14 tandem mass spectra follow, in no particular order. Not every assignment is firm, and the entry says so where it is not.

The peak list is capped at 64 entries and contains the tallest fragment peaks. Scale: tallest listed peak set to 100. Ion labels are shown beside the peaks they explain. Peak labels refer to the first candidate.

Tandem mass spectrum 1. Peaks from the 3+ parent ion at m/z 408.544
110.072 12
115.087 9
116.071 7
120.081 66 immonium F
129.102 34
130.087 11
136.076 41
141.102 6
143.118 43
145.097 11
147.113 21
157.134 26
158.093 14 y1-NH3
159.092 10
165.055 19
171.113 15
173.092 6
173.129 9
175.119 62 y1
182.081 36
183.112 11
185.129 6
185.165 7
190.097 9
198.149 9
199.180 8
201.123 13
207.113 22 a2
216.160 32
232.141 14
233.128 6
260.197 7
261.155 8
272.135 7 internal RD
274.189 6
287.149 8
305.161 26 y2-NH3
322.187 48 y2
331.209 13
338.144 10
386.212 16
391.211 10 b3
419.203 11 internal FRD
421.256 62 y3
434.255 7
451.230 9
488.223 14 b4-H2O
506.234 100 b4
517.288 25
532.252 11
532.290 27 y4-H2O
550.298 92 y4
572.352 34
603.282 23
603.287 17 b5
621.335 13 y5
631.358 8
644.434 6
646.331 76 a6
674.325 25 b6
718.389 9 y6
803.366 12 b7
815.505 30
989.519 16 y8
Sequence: SFRDPAEVFR (confidence 99%)
Modifications: none; Calculated monoisotopic mass: 1222.6095 Da; Intensity explained: 53%; Backbone bonds with an ion: 8 of 9; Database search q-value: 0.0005; Organism: Mus musculus; Specificity: one end was not made by the enzyme

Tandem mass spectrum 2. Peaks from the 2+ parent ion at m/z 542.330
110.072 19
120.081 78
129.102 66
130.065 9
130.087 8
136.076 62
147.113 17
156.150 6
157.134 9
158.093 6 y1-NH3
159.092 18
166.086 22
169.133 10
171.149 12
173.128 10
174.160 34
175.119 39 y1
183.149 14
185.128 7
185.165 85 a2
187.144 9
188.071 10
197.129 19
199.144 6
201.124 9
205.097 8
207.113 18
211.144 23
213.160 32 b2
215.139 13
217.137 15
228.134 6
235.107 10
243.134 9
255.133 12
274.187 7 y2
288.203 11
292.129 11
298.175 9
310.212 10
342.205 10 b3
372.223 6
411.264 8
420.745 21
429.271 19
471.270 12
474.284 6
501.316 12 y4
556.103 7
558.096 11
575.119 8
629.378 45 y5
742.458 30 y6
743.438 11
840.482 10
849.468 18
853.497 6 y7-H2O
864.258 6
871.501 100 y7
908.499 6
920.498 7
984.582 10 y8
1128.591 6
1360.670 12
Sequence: VIELQNIVR (confidence 99%)
Modifications: none; Calculated monoisotopic mass: 1082.6448 Da; Intensity explained: 33%; Backbone bonds with an ion: 7 of 8; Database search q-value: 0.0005; Organism: Mus musculus; Specificity: one end was not made by the enzyme

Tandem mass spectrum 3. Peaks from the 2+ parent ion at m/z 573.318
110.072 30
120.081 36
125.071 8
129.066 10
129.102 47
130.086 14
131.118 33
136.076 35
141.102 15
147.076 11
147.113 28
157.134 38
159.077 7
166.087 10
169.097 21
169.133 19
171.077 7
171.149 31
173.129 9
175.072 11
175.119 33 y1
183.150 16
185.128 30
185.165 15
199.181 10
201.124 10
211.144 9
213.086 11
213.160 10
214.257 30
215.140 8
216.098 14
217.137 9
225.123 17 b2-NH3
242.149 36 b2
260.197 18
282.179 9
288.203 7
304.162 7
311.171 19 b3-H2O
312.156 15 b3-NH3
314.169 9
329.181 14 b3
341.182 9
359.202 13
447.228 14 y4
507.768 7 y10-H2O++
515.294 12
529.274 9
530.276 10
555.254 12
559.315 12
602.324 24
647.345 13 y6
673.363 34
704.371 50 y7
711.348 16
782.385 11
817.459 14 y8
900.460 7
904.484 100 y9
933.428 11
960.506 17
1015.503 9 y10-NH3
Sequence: IQSIGSLGNTR (confidence 99%)
Modifications: none; Calculated monoisotopic mass: 1144.6200 Da; Intensity explained: 29%; Backbone bonds with an ion: 6 of 10; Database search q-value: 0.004; Organism: Mus musculus; Specificity: one end was not made by the enzyme

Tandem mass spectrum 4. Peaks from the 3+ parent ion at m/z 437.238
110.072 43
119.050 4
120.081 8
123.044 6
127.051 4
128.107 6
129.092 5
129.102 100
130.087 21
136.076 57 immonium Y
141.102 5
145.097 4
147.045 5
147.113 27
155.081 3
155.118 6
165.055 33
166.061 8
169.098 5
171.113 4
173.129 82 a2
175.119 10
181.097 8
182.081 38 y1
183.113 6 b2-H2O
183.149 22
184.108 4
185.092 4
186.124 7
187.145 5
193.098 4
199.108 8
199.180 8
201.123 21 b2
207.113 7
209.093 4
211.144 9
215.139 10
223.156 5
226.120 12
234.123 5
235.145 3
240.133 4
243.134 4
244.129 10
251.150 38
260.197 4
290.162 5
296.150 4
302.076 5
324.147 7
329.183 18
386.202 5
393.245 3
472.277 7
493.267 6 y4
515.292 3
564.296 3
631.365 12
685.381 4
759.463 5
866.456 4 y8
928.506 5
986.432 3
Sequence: TVDKSTGKPTLY (confidence 65%); else none of these (confidence 35%)

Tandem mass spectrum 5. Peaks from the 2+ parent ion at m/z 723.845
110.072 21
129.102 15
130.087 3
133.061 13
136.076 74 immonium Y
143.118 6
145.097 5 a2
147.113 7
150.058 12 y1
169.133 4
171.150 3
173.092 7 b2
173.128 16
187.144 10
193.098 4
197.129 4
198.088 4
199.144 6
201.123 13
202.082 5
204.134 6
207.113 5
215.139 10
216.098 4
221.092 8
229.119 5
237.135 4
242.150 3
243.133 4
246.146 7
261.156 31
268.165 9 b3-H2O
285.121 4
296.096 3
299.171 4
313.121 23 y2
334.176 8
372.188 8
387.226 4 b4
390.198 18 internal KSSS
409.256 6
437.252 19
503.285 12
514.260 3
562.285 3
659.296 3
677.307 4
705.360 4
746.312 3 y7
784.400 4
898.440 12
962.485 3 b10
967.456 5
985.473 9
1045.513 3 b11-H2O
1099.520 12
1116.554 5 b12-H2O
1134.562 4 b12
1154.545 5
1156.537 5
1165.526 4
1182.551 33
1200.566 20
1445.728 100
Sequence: ATLTADKSSSTAYM (confidence 70%); else ATITADKSSSTAYM (confidence 5%); else none of these (confidence 25%)
Mass alone cannot separate the I and L versions.

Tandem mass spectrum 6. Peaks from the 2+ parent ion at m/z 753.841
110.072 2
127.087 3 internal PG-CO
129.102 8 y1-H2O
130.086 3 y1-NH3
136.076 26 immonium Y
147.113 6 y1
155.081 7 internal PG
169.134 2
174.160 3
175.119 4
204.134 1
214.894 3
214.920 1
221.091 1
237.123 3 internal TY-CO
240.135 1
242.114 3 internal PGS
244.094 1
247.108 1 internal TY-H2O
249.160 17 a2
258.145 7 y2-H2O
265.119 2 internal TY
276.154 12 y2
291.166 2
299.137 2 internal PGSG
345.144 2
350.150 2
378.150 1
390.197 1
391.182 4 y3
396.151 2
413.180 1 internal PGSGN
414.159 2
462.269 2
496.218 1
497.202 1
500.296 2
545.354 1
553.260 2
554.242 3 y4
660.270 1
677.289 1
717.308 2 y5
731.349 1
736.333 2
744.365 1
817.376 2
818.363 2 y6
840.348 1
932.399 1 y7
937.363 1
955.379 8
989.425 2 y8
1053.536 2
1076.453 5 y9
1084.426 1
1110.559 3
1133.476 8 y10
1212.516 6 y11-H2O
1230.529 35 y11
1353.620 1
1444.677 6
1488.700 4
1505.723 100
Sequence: IYPGSGNTYYN(deam)EK (confidence 98%)
Modifications: deamidation on N11; Calculated monoisotopic mass: 1505.6674 Da; Intensity explained: 49%; Backbone bonds with an ion: 11 of 12; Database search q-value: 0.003

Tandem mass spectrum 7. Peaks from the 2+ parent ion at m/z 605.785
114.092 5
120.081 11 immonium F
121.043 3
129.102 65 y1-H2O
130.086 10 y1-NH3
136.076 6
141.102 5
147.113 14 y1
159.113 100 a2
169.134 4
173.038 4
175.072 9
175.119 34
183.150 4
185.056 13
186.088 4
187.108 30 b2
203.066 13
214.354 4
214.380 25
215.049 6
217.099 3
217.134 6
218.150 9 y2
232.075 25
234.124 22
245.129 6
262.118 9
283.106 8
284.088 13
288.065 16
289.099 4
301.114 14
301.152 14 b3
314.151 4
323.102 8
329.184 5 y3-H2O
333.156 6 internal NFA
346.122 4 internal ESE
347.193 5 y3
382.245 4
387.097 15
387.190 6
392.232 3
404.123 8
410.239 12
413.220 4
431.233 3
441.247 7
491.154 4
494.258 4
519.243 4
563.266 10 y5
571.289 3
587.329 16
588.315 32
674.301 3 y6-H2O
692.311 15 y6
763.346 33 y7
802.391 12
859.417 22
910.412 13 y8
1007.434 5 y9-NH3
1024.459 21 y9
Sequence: SVNFAESEEAK (confidence 99%)
Modifications: none; Calculated monoisotopic mass: 1209.5513 Da; Intensity explained: 46%; Backbone bonds with an ion: 8 of 10; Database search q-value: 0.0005; Specificity: one end was not made by the enzyme

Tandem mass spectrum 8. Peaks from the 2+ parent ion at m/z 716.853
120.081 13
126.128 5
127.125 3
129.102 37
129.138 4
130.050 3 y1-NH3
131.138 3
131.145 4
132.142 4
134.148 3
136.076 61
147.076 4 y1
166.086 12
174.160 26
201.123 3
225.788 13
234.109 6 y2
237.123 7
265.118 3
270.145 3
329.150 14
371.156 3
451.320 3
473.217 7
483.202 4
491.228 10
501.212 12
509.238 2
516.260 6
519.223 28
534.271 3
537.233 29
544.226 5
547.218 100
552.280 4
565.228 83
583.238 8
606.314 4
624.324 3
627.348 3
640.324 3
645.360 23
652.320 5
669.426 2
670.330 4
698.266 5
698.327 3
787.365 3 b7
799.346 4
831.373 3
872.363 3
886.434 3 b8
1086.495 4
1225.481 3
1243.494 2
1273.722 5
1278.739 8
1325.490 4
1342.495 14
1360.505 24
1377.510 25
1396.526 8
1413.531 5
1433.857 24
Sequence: TPEVTC(cam)VVVDVSQ (confidence 50%); else none of these (confidence 50%)

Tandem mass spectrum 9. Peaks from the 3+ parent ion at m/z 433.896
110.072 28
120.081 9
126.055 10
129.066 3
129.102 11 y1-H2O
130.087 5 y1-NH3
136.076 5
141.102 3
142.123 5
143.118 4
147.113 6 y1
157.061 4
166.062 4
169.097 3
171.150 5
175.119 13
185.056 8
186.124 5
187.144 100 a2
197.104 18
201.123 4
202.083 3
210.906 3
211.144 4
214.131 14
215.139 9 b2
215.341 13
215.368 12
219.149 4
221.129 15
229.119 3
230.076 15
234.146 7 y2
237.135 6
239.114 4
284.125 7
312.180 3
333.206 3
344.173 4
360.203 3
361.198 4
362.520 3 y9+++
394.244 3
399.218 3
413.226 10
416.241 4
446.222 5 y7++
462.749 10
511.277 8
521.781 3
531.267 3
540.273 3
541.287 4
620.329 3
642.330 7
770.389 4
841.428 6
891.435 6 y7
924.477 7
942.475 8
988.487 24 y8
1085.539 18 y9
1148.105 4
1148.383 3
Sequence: TIPPPREQM(ox)SK (confidence 95%)
Modifications: oxidation on M9; Calculated monoisotopic mass: 1298.6653 Da; Intensity explained: 36%; Backbone bonds with an ion: 5 of 10; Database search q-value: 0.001; Specificity: one end was not made by the enzyme

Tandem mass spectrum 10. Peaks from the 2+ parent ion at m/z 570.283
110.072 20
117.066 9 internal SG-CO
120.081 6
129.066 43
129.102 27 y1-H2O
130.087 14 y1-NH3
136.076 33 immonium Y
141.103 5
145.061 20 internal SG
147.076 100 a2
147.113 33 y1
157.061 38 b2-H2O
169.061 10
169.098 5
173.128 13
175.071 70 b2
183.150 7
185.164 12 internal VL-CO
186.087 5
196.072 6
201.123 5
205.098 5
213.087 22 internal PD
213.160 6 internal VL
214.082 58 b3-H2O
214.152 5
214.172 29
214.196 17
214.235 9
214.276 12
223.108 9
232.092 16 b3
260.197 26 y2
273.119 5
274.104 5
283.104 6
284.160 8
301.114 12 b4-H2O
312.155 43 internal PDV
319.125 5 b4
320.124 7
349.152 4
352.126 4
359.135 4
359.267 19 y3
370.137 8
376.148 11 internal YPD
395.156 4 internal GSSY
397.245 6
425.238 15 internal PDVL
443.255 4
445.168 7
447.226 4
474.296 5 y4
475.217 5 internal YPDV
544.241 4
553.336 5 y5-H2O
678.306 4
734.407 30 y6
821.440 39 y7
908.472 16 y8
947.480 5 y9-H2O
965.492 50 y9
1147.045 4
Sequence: SSGSSYPDVLK (confidence 75%); else none of these (confidence 25%)

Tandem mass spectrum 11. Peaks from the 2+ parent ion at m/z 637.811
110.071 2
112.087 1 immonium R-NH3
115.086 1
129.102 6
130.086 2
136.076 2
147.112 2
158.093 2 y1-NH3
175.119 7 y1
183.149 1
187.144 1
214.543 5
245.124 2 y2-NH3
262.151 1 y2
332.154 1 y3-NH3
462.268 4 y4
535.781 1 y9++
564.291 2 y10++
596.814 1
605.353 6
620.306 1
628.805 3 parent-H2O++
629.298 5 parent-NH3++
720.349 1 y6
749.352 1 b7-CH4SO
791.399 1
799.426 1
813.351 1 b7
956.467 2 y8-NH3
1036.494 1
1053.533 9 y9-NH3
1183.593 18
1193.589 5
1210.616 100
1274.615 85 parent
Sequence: M(ox)GPPREELSSR (confidence 90%)
Modifications: oxidation on M1; Calculated monoisotopic mass: 1273.6085 Da; Intensity explained: 45%; Backbone bonds with an ion: 6 of 10; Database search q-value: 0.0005; Specificity: one end was not made by the enzyme

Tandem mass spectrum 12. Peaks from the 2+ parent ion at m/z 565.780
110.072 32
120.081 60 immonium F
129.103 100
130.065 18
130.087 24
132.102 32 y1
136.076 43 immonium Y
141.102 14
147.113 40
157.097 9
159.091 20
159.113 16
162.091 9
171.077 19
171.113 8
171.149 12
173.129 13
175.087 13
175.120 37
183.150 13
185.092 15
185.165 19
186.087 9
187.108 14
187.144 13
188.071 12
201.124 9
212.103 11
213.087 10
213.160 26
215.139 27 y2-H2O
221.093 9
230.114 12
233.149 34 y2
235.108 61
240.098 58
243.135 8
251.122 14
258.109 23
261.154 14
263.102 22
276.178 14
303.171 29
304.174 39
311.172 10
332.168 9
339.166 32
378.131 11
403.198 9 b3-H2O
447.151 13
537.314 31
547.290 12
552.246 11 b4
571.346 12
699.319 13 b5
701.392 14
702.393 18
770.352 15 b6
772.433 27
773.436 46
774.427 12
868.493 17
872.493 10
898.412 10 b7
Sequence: KYEMFAQTL (confidence 85%); else none of these (confidence 15%)
Modifications: none; Calculated monoisotopic mass: 1129.5478 Da; Intensity explained: 19%; Backbone bonds with an ion: 5 of 8; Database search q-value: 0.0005; Organism: Mus musculus; Specificity: one end was not made by the enzyme

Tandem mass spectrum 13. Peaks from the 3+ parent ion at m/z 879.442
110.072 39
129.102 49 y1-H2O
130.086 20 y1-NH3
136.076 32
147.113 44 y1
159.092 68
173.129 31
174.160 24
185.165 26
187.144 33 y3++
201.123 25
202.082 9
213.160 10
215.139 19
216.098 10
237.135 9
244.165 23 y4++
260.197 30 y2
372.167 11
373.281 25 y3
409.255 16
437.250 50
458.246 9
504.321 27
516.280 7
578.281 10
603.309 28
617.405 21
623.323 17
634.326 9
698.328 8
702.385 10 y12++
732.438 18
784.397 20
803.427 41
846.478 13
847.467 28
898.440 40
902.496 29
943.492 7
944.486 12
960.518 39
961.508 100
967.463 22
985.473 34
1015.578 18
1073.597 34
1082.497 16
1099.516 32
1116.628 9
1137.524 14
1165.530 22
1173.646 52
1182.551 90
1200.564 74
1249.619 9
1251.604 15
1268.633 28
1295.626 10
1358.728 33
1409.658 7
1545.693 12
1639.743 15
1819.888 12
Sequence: QQ(deam)LGTSVELEM(ox)AKMLEENTNILK (confidence 55%); else none of these (confidence 45%)

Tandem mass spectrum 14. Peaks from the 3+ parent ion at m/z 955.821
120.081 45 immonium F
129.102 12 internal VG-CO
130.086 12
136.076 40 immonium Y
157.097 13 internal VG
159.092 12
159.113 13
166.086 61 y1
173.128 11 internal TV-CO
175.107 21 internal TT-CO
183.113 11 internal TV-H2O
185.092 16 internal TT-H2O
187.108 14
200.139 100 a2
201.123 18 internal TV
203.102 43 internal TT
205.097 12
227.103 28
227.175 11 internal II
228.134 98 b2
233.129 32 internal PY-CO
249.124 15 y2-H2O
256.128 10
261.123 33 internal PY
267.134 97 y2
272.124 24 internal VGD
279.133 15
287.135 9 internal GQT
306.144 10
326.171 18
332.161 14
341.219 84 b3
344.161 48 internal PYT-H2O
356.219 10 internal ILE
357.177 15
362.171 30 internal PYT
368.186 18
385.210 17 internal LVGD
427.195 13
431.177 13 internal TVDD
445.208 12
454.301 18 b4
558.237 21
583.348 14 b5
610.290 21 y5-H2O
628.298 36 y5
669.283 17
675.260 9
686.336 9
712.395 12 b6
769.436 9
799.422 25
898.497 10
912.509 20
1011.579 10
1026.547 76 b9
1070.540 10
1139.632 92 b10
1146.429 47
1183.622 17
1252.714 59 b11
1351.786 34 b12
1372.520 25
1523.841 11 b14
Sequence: NIILEEGKEILVGDVGQTVDDPYTTF (confidence 99%)
Modifications: none; Calculated monoisotopic mass: 2864.4331 Da; Intensity explained: 74%; Backbone bonds with an ion: 13 of 25; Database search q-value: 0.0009; Organism: Mus musculus; Specificity: one end was not made by the enzyme

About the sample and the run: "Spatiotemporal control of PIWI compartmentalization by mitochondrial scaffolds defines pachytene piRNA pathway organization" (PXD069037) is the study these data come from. Taxonomy: Mus musculus. Protease: trypsin. Acquisition instrument: Q Exactive. Fragments with a clear isotope pattern were recalculated as singly charged ions.